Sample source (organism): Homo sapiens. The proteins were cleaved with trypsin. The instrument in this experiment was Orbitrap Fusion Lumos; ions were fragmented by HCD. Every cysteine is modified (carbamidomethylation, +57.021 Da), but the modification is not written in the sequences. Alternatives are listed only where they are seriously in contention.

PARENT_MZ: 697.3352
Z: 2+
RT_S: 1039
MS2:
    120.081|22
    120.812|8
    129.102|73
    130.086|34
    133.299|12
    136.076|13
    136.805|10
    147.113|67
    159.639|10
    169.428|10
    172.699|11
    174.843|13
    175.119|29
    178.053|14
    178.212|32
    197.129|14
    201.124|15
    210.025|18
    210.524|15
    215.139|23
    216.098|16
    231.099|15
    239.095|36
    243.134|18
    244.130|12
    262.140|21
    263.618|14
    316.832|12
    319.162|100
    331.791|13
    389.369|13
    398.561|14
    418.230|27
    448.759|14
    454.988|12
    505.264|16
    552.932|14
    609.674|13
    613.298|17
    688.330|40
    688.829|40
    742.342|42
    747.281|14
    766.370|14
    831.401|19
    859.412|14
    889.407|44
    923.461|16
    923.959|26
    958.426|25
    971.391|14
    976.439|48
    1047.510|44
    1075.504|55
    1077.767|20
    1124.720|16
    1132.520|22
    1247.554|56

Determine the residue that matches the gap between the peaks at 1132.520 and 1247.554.
The spacing of 115.034 matches aspartate (D), whose residue mass is 115.027.

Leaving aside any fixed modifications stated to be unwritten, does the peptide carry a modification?
No modifications to list.

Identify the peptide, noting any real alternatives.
{"RTPEEEFSVGDK": 0.99}

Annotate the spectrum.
[(147.113, "y(1)"), (262.140, "y(2)"), (319.162, "y(3)"), (418.230, "y(4)"), (505.264, "y(5)"), (613.298, "b(5)"), (742.342, "b(6)"), (889.407, "b(7)"), (976.439, "b(8)"), (1075.504, "b(9)"), (1132.520, "b(10)"), (1247.554, "b(11)"), (129.102, "y(1)-H2O"), (130.086, "y(1)-NH3"), (244.130, "y(2)-H2O"), (958.426, "b(8)-H2O"), (1047.510, "a(9)"), (688.330, "precursor-H2O++"), (120.081, "imm. F"), (688.829, "precursor-H2O++ iso1")]

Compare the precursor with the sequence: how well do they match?
The calculated m/z is 697.3333, so the error is +2.7 ppm.

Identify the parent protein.
Ankyrin repeat domain-containing protein 11 (ANKRD11, Q6UB99), residues 1797 to 1808.

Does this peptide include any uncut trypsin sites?
No cut occurred after R1, so the count is 1.